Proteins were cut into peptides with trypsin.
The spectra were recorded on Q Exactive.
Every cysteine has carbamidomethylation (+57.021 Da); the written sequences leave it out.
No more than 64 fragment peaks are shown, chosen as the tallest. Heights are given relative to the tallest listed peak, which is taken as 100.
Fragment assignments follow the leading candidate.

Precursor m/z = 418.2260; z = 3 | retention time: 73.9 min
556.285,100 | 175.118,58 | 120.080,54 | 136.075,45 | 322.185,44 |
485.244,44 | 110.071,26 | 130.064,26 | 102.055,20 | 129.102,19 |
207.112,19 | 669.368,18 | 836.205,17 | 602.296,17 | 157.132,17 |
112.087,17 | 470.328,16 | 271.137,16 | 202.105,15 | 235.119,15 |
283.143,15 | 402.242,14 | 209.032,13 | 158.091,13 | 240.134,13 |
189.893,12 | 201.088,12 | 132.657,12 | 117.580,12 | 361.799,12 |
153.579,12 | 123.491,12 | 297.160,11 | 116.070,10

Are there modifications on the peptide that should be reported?
Negative.

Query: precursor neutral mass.
1251.656 Da, obtained as 3 × (m/z − 1.00728).

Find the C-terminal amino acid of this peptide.
Arginine, symbol R.

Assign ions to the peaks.
556.285 y4, 175.118 y1, 120.080 imm F, 136.075 imm Y, 322.185 y2, 485.244 y3, 102.055 imm E, 669.368 y5, 112.087 imm R-17, 271.137 b3, 158.091 y1-17, 201.088 int(EA)

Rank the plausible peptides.
VNGIEAIAYFR, 99%

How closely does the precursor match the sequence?
The error is -4.0 ppm relative to the theoretical m/z of 418.2277.

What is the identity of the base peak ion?
Assignment for m/z 556.285: y4, i.e. the last 4 residues (AYFR), charge 1+.

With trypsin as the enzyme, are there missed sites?
No, none.

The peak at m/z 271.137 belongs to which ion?
The signal at m/z 271.137 is annotated b3: the first 3 residues (VNG), charge 1+.